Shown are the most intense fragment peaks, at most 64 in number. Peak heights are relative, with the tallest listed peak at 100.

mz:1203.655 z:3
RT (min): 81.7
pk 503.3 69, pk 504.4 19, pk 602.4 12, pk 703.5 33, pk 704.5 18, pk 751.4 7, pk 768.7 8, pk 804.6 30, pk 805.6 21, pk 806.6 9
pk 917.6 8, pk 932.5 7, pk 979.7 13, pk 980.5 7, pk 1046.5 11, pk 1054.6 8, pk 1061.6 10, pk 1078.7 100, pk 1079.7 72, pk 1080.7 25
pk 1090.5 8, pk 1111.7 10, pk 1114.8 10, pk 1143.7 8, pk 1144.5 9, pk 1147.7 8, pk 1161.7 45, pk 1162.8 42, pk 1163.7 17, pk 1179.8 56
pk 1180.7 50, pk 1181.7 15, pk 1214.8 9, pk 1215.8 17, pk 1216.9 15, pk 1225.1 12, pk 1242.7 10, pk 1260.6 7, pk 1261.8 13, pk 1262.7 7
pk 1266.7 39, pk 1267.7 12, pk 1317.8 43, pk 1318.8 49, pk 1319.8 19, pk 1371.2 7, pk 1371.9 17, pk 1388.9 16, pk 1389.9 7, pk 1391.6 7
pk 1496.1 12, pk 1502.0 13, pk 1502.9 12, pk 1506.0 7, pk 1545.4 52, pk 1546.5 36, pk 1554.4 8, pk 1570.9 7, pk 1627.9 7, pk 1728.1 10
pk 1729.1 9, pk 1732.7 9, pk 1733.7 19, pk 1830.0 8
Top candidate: EQVLPLADLVTPNLFETQVLAGVDEITTVDQLK
Conf.: 99%
Not ruled out: n/a
Modifications: none; Elemental formula: C162H266N38O54; Monoisotopic mass: 3607.9237 Da; Backbone bonds with an ion: 15 of 32; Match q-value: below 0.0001; Protein: pyridoxal kinase (H641_06870, U1FAH6); Position in protein: 129-161; Precursor neutral mass: 3607.943 Da; Order not fixed by the main ion series: E1-L9, P12-E16, T17-V19, D30-K33
Fragment assignments: {"1078.7": "b10", "1079.7": "b10 13C", "503.3": "y4", "1179.8": "b11", "1180.7": "b11 13C", "1161.7": "y10", "1317.8": "y12", "703.5": "y6", "804.6": "y7", "504.4": "y4 13C", "704.5": "y6 13C", "1215.8": "y22++ or b23-H2O++", "1388.9": "y13", "979.7": "b9", "1502.0": "y14", "602.4": "y5", "1225.1": "b23++", "1502.9": "y14 13C", "1046.5": "y9", "1061.6": "b10-NH3", "1242.7": "y11-H2O", "1143.7": "y10-H2O", "1054.6": "b19++", "917.6": "y8", "1830.0": "y17", "1260.6": "y11", "980.5": "b9 13C", "1389.9": "y13 13C"}

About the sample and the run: The biological source of the sample is Cutibacterium granulosum DSM 20700. Digest: trypsin. These are CID spectra acquired on Orbitrap Fusion Lumos. Fragment m/z values are accurate only to about 0.5.